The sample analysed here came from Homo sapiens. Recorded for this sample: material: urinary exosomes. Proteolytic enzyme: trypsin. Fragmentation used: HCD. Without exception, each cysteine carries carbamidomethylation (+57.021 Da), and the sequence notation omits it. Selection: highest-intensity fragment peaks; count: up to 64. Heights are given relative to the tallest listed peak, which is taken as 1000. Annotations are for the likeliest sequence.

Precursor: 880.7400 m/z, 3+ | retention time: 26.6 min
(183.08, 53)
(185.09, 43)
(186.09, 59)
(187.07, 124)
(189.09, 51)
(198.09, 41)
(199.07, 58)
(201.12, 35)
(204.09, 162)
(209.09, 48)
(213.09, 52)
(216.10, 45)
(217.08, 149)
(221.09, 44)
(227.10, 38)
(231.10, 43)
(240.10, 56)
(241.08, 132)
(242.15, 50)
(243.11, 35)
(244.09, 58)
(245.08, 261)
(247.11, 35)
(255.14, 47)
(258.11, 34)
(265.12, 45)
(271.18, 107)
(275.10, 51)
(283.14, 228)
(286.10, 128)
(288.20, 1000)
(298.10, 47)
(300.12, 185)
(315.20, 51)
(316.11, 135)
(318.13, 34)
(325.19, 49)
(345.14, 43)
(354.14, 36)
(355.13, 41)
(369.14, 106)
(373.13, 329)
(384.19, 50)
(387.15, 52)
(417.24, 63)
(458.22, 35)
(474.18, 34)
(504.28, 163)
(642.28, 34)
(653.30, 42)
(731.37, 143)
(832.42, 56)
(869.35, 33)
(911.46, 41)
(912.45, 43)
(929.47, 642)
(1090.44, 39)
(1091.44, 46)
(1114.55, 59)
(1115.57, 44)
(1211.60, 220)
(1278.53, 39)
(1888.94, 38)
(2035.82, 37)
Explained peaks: 288.20 (y2) | 417.24 (y3) | 731.37 (y6) | 832.42 (y7) | 929.47 (y8) | 1114.55 (y10) | 1211.60 (y11) | 245.08 (b2) | 316.11 (b3) | 373.13 (b4) | 271.18 (y2-NH3) | 911.46 (y8-H2O) | 298.10 (b3-H2O) | 355.13 (b4-H2O) | 217.08 (a2) | 345.14 (a4) | 186.09 (internal QG) | 198.09 (internal SQ-H2O) | 216.10 (internal SQ) | 240.10 (internal QE-H2O) | 242.15 (internal AGI) | 243.11 (internal QGG) | 258.11 (internal QE) | 283.14 (internal GQP) | 369.14 (internal QEE-H2O) | 384.19 (internal GQPT) | 387.15 (internal QEE) | 474.18 (internal SQEE)
Assignment: DEAGIVSQEEQGGQPGQPTGQEELR at M+1
Chance of being right: 35%
Other contenders: DEAGIVSQ(deam)EEQGGQPGQPTGQEELR, 20%; DEAGIVSQEEQ(deam)GGQPGQPTGQEELR, 20%; DEAGIVSQEEQGGQ(deam)PGQPTGQEELR, 15%
Protein match: WD repeat-containing protein 81 (WDR81, Q562E7)
Taxon: Homo sapiens
Observed mass: 2639.198 Da (M+1 peak)